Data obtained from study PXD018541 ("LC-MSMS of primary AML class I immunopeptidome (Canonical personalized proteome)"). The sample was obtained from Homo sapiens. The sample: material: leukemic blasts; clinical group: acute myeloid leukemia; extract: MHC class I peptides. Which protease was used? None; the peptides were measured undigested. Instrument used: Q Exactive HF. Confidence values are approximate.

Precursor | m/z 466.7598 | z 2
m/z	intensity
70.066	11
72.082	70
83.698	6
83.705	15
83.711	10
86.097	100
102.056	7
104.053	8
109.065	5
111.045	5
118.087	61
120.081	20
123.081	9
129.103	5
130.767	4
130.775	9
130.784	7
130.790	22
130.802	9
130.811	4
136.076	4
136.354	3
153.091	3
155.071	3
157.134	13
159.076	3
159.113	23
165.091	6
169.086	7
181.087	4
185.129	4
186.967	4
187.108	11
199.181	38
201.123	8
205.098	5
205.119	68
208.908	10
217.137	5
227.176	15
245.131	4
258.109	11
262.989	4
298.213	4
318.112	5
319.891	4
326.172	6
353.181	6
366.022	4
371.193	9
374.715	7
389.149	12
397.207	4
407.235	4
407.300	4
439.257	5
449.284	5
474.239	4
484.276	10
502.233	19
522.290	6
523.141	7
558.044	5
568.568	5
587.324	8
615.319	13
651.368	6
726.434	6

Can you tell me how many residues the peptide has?
9 amino acid residues.

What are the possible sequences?
1. ILAGEMLSV (confidence 99%)

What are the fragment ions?
- 72.082: immonium V
- 86.097: immonium L/I
- 102.056: immonium E
- 104.053: immonium M
- 118.087: y(1)
- 157.134: int(LA-CO)
- 185.129: int(LA)
- 187.108: y(2)-H2O
- 199.181: a(2)
- 201.123: int(LS)
- 205.119: y(2)
- 217.137: int(ML-CO)
- 227.176: b(2)
- 245.131: int(ML)
- 258.109: int(AGE)
- 298.213: b(3)
- 318.112: int(GEM)
- 371.193: int(LAGE)
- 389.149: int(AGEM)
- 484.276: b(5)
- 587.324: a(6)
- 615.319: b(6)

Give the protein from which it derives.
T-complex protein 1 subunit gamma (CCT3, P49368), residues 100 to 108.

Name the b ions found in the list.
b2, b3, b5 and b6.

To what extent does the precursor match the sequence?
From the calculated m/z, 466.7597, an error of +0.2 ppm follows.

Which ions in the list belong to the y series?
y1 and y2.